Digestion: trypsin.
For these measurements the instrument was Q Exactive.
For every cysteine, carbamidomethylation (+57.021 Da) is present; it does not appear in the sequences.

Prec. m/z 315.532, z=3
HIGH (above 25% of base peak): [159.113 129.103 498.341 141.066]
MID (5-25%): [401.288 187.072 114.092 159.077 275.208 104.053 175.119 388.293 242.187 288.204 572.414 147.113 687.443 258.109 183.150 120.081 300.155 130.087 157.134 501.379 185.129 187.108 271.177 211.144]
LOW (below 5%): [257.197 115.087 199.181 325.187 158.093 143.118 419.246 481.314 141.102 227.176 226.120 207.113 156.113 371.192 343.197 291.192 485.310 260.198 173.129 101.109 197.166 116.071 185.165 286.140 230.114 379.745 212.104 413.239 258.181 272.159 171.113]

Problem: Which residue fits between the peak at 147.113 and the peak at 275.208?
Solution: The gap is 128.095, which matches lysine (K), residue mass 128.095.

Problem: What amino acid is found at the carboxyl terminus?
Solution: Lysine, K.

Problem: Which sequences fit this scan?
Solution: SVADAILKK
Assignment confidence: high, 99%
Could also be: -

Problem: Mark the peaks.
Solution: immonium K (101.109), y1-H2O (129.103), y1-NH3 (130.087), y1 (147.113), a2 (159.113), b2 (187.108), y2-H2O (257.197), internal-ADA (258.109), y2-NH3 (258.181), y2 (275.208), internal-VAD (286.140), internal-DAI (300.155), internal-ADAI (371.192), y7(2+) (379.745), y3 (388.293), internal-DAIL (413.239), y4 (501.379), y5 (572.414), y6 (687.443)

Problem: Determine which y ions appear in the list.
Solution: y1, y2, y3, y4, y5, y6 and y7.

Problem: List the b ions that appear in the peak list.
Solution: b2.

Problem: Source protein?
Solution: Pyruvate, phosphate dikinase (HMPREF9195_01459, A0AA87NQM2, Treponema medium), residues 739 to 747.